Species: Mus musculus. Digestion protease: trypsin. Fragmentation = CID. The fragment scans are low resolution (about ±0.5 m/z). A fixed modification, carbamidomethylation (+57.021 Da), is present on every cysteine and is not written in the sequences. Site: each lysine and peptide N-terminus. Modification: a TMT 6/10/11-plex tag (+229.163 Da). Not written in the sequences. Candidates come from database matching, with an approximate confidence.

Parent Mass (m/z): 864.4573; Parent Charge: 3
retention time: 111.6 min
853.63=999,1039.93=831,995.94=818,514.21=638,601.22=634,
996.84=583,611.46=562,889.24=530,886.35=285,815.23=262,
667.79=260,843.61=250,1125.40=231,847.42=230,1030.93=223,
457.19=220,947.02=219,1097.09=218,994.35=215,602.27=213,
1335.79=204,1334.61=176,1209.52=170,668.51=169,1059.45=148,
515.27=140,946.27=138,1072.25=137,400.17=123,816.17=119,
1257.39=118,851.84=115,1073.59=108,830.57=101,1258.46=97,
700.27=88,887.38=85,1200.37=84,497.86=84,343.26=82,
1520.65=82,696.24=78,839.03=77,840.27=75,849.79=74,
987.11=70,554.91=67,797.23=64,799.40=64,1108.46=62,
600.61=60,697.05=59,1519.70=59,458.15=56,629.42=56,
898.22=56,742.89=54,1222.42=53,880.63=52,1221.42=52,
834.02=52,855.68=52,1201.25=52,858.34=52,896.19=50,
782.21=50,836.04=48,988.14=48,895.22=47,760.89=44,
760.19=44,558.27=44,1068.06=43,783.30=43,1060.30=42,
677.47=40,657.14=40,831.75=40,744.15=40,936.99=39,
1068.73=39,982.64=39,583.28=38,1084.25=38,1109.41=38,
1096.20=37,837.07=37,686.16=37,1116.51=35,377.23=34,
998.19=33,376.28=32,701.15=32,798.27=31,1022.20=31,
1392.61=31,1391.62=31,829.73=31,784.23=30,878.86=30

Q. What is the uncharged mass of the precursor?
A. By the relation M = (m/z − 1.00728) × 3, M is 2590.350 Da.

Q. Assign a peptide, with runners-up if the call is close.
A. FSGNFLVNLLGQWADVSGGGPAR
Estimated confidence: near certain

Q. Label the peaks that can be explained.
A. 343.26 [y(3)] | 377.23 [b(1)] | 400.17 [y(4)] | 457.19 [y(5)] | 458.15 [y(5) 13C] | 497.86 [b(7)^2] | 514.21 [y(6)] | 515.27 [y(6) 13C] | 583.28 [y(7)-H2O] | 601.22 [y(7)] | 602.27 [y(7) 13C] | 611.46 [b(9)^2] | 629.42 [y(13)^2] | 667.79 [b(10)^2] | 700.27 [y(8)] | 701.15 [y(8) 13C] | 799.40 [y(16)^2] | 815.23 [y(9)] | 816.17 [y(9) 13C] | 853.63 [b(13)^2] | 886.35 [y(10)] | 887.38 [y(10) 13C] | 889.24 [b(14)^2] | 946.27 [b(15)^2] | 994.35 [b(7)] | 995.94 [b(16)^2] | 1030.93 [b(17)-H2O^2 or b(17)-NH3^2] | 1039.93 [b(17)^2] | 1059.45 [b(18)-H2O^2 or b(18)-NH3^2] | 1068.06 [b(18)^2] | 1125.40 [b(20)^2] | 1200.37 [y(12) or b(22)-H2O^2] | 1209.52 [b(22)^2] | 1257.39 [y(13)] | 1258.46 [y(13) 13C] | 1334.61 [b(10)] | 1391.62 [b(11)] | 1392.61 [b(11) 13C] | 1519.70 [b(12)]

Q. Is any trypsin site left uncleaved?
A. Count: 0.

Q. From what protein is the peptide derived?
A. Protein transport protein Sec61 subunit alpha isoform 2 (Sec61a2, Q9JLR1), residues 312 to 334.

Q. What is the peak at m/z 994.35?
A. What appears at m/z 994.35 is b(7), namely the first 7 residues (FSGNFLV), charge 1+.

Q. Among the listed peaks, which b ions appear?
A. b1, b7, b9, b10, b11, b12, b13, b14, b15, b16, b17, b18, b20 and b22.